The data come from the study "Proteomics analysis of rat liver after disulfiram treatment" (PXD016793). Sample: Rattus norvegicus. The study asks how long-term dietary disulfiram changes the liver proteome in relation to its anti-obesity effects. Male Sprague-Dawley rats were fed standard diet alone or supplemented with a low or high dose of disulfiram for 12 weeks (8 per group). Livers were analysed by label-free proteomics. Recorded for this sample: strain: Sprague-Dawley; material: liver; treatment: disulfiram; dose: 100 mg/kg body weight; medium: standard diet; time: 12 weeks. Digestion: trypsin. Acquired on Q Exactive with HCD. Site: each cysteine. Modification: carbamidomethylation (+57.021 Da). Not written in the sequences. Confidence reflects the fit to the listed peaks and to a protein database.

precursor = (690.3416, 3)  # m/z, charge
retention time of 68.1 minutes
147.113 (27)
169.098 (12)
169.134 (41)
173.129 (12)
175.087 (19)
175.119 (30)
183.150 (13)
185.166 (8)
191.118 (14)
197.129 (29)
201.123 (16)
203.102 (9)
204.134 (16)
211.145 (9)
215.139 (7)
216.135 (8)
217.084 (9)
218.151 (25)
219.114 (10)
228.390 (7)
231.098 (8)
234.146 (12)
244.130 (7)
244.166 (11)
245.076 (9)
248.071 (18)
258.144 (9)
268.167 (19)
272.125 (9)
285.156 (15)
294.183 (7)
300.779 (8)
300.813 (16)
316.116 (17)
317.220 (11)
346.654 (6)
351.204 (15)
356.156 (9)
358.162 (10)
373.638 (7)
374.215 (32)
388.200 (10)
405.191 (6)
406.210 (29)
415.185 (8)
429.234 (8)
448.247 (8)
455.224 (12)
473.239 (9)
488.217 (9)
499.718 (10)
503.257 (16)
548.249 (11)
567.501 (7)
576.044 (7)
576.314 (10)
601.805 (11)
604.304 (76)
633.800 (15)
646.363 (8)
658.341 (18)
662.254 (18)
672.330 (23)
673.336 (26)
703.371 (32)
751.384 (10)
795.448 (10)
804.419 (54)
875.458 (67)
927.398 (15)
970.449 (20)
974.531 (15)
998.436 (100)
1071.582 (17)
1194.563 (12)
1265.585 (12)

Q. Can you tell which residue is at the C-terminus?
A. It is arginine (R).

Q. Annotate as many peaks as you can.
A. b9 (998.436), y6 (604.304), y9 (875.458), y8 (804.419), internal-PV-CO (169.134), y7 (703.371), y4 (374.215), y1 (175.119), internal-PV (197.129), internal-APV (268.167), b5 (662.254), b2 (248.071), y11 (1071.582), y5 (503.257), internal-TV (201.123), b8 (927.398), y10 (974.531), b11 (1194.563), internal-PA (169.098), b12 (1265.585), internal-TV-CO (173.129), b10 2+ (548.249), b9 2+ (499.718), internal-TE-CO (203.102), internal-TE (231.098), y9-H2O 2+ (429.234)

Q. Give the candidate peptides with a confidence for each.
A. SCEERPPAAPVATVTEGAAR
Match probability: 99%
Alternative assignments: none

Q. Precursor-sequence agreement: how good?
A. The computed m/z is 690.3409; the error is therefore +1.1 ppm.